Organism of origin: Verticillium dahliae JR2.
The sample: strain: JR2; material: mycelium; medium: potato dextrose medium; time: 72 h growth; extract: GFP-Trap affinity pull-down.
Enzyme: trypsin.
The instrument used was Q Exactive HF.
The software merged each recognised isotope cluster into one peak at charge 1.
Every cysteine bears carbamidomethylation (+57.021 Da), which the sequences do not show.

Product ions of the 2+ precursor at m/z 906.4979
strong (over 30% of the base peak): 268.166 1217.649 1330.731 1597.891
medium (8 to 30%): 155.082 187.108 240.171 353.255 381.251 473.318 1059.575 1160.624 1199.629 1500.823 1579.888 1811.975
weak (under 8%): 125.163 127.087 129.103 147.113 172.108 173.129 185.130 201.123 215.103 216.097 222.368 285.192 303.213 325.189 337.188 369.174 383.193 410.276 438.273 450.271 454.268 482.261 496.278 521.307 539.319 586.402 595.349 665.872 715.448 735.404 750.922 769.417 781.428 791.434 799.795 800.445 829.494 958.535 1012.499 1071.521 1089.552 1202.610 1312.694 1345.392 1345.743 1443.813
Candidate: DVPGLLGTTENELGIRK
Chance of being right: 99%
Other possibilities: -
Mods: none
Molecular formula: C78H134N22O27
Precursor error: +1.3 ppm
Backbone bonds with an ion: 14 of 16
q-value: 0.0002
Precursor neutral mass: 1810.981 Da
Interpreted peaks: y15 = 1597.89, y11 = 1217.65, int(PGL) = 268.17, y12 = 1330.73, int(PG) = 155.08, y9 = 1059.58, int(PGLL) = 381.25, y14 = 1500.82, y15-H2O = 1579.89, y10 = 1160.62, a2 = 187.11, precursor = 1811.98, y4 = 473.32, y11-H2O = 1199.63, b5 = 482.26, y7 = 829.49, y8 = 958.54, y5 = 586.40, y2 = 303.21, b4 = 369.17, b2 = 215.10, int(PGLLG) = 438.27, a5 = 454.27, y13 = 1443.81, y1-H2O = 129.10, y12^2 = 665.87, y6 = 715.45, y14^2 = 750.92, int(PG-CO) = 127.09, b6 = 595.35, b8-H2O = 735.40, y1 = 147.11, int(PGLLGT) = 539.32